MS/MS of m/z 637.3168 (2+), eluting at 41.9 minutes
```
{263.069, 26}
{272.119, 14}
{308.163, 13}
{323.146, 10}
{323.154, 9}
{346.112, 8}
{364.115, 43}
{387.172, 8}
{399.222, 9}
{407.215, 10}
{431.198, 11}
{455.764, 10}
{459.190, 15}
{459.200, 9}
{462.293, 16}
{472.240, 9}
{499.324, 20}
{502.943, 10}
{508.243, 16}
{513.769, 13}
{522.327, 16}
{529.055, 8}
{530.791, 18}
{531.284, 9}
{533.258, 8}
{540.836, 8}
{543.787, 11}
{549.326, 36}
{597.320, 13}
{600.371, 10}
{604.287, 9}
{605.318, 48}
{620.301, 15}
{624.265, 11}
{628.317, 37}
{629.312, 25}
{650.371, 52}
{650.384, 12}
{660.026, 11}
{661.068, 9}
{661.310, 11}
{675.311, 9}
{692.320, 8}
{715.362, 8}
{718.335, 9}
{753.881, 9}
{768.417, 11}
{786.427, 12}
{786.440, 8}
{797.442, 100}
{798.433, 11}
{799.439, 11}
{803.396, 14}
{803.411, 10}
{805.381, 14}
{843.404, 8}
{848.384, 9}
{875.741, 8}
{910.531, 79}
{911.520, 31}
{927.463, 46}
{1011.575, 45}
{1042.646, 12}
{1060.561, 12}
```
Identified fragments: {"b2": 263.069, "b3-H2O": 346.112, "b3": 364.115, "y7++": 399.222, "y8++": 455.764, "b4-H2O": 459.190, "y4": 462.293, "y5": 549.326, "p-CH4SO++": 605.318, "b5": 624.265, "p-H2O++": 628.317, "y6": 650.371, "y7": 797.442, "y8": 910.531, "y9": 1011.575}
Putative peptide: M[Oxidation]DTLFTSTLTK
Confidence: 99%
Also possible: none
PTMs: oxidation on M1 | Elemental formula: C55H92N12O20S | Mass error: -6.4 ppm | Share of listed intensity explained: 47% | Bond coverage: 6 of 10 | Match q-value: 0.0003 | From protein: Chromosome partition protein Smc (NEF87_002809, A0ABY6HSN6) | Position in protein: 15-25 | Taxon: Candidatus Lokiarchaeum

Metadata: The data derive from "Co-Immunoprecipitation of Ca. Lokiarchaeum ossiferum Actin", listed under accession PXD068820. Species of origin: Candidatus Lokiarchaeum ossiferum. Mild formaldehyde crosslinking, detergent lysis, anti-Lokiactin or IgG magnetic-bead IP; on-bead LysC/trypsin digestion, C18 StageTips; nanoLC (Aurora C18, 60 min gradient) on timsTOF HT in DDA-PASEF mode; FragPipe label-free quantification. Digestion: trypsin. MS used: timsTOF HT.